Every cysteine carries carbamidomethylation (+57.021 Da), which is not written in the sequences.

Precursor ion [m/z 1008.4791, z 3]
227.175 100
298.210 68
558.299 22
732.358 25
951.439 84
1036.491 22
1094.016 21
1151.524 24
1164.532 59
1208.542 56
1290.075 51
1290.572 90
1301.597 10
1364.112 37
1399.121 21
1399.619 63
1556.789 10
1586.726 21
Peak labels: 227.175 (b2) | 298.210 (b3) | 558.299 (y5) | 951.439 (y17^2) | 1036.491 (y19^2) | 1164.532 (y10) | 1208.542 (y22^2) | 1290.075 (y23^2) | 1290.572 (b23^2) | 1301.597 (y11) | 1399.121 (y25^2) | 1399.619 (y25^2 iso1) | 1586.726 (y14)
Interpretation: LIAFYDDNGISIDGEVHGWFTDNTPAR, 90%
Modified residues: none
Molecular formula: C136H195N35O44
Calculated monoisotopic mass: 3022.4097 Da
Bonds covered: 11 of 26
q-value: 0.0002
Observed mass: 3022.415 Da

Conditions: The biological material was derived from Pseudomonas putida KT2440. Sample details: strain: PaW85 (KT2440 isogenic); material: whole cells; genotype: rluA deletion; medium: M9 glucose + casamino acids; time: mid-log phase. The protease here was trypsin. The instrument in this experiment was LTQ Orbitrap XL.